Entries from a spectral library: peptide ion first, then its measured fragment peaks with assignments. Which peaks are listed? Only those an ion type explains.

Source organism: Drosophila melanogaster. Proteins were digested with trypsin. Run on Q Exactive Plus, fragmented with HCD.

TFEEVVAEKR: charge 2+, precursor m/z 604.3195
[221.129,100.0](a2) [959.516,62.2](y8) [249.124,47.1](b2) [602.362,37.3](y5) [830.473,32.4](y7) [701.430,28.6](y6) [503.294,25.4](y4) [175.119,20.8](y1)
[303.214,18.6](y2) [507.209,18.4](b4) [480.262,17.1](y8^2+) [378.166,15.6](b3) [553.796,15.0](y9^2+) [471.257,14.7](y8-H2O^2+) [84.081,12.7](imm. K-NH3) [120.081,12.1](imm. F)
[259.093,9.8](int(EE)) [102.055,9.8](imm. E) [84.045,6.5](imm. E-H2O) [432.257,5.8](y3) [606.278,5.3](b5) [415.741,5.2](y7^2+) [588.265,3.9](b5-H2O) [241.082,3.7](int(EE-H2O))
[277.118,3.7](int(FE)) [358.161,3.5](int(EEV)) [1106.584,3.2](y9) [406.736,3.1](y7-H2O^2+) [941.502,2.9](y8-H2O) [231.098,2.9](int(EE-CO)) [812.461,2.8](y7-H2O) [489.199,2.8](b4-H2O)
[112.087,2.6](imm. R-NH3)
How sure: high

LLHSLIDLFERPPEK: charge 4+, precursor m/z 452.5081
[565.796,100.0](y9^2+) [201.124,92.3](int(SL)) [902.472,80.6](y7) [546.340,53.6](b5-H2O) [508.282,49.8](y8^2+) [564.351,49.5](b5) [755.405,48.9](y6) [470.261,33.2](y4)
[229.118,33.1](int(ID)) [364.234,29.5](b3) [626.362,28.8](y5) [147.113,28.8](y1) [433.256,27.7](b4-H2O) [130.086,27.1](y1-NH3) [251.151,23.3](int(LH)) [527.618,20.7](y13^3+)
[792.462,20.4](b7) [129.103,19.9](y1-H2O) [622.339,18.6](y10^2+) [225.098,17.5](int(HS)) [378.206,16.7](y6^2+) [536.355,14.5](a5) [722.395,13.5](y12^2+) [556.790,13.5](y9-H2O^2+)
[433.220,10.2](int(FER)) [338.182,10.1](int(LHS)) [183.113,10.0](int(SL-H2O)) [207.088,9.6](int(HS-H2O)) [199.181,9.5](a2) [277.118,9.1](int(FE)) [173.129,8.9](int(SL-CO)) [737.396,8.2](y6-H2O)
[738.383,8.1](y6-NH3) [373.208,7.9](y3) [320.172,7.8](int(LHS-H2O)) [369.201,7.1](y6-H2O^2+) [396.734,7.1](b7^2+) [249.124,7.0](int(FE-CO)) [1130.586,6.6](y9) [677.434,6.2](b6)
[313.684,5.1](y5^2+)
How sure: high